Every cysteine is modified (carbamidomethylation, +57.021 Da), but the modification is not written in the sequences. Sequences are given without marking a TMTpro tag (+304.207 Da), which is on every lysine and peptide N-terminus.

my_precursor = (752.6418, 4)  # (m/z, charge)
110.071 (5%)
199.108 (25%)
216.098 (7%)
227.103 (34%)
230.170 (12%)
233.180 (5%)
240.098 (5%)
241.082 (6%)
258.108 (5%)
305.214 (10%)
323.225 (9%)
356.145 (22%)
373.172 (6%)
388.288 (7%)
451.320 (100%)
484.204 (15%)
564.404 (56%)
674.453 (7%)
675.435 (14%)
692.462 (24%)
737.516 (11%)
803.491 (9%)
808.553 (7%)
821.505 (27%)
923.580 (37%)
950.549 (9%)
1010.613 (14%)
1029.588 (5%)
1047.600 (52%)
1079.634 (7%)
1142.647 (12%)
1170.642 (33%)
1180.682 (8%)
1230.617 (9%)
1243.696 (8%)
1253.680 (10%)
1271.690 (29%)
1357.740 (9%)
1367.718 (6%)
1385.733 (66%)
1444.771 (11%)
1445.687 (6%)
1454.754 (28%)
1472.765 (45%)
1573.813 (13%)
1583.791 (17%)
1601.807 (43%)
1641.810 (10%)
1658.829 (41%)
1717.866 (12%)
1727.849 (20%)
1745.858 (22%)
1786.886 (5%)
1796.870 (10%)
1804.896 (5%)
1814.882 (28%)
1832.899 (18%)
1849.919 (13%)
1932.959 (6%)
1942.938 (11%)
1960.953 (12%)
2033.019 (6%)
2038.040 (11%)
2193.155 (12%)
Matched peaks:
| m/z | ion |
|---|---|
| 451.320 | y1 +K |
| 564.404 | y2 +L |
| 692.462 | y3 +Q |
| 821.505 | y4 +E |
| 950.549 | y5 +E |
| 1047.600 | y6 +P |
| 737.516 | b1 +K |
| 808.553 | b2 +A |
| 923.580 | b3 +D |
| 1010.613 | b4 +S |
| 1170.642 | b5 +C |
| 1271.690 | b6 +T |
| 1385.733 | b7 +N |
| 1472.765 | b8 +S |
| 1601.807 | b9 +E |
| 1658.829 | b10 +G |
| 1745.858 | b11 +S |
| 1832.899 | b12 +S |
| 1960.953 | b13 +Q |
| 674.453 | y3-H2O |
| 675.435 | y3-NH3 |
| 803.491 | y4-H2O |
| 1029.588 | y6-H2O |
| 1253.680 | b6-H2O |
| 1367.718 | b7-H2O |
| 1454.754 | b8-H2O |
| 1583.791 | b9-H2O |
| 1641.810 | b10-NH3 |
| 1727.849 | b11-H2O |
| 1814.882 | b12-H2O |
| 1942.938 | b13-H2O |
| 1142.647 | a5 |
| 1243.696 | a6 |
| 1357.740 | a7 |
| 1444.771 | a8 |
| 1573.813 | a9 |
| 1717.866 | a11 |
| 1804.896 | a12 |
| 1932.959 | a13 |
| 199.108 | internal PE-CO |
| 216.098 | internal TN |
| 227.103 | internal PE |
| 240.098 | internal EQ-H2O |
| 258.108 | internal EQ |
| 356.145 | internal PEE |
| 484.204 | internal QPEE |
| 305.214 | whole tag |
Assignment: KADSCTNSEGSSQPEEQLK
How sure: 0.99
Next best: -
Modifications: only the fixed ones
Chemical formula: C106[13C]21H210N28[15N]6O46S
Intensity explained: 88%
Bond coverage: 18 of 18
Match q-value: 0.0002
Protein's organism: Rattus norvegicus
Observed mass: 3006.538 Da
Order taken from the database: none

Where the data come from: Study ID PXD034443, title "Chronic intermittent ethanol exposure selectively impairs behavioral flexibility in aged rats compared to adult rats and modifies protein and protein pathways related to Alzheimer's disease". This one is from Rattus norvegicus. Peptides were produced with trypsin as the protease. The mass spectrometer was Q Exactive HF.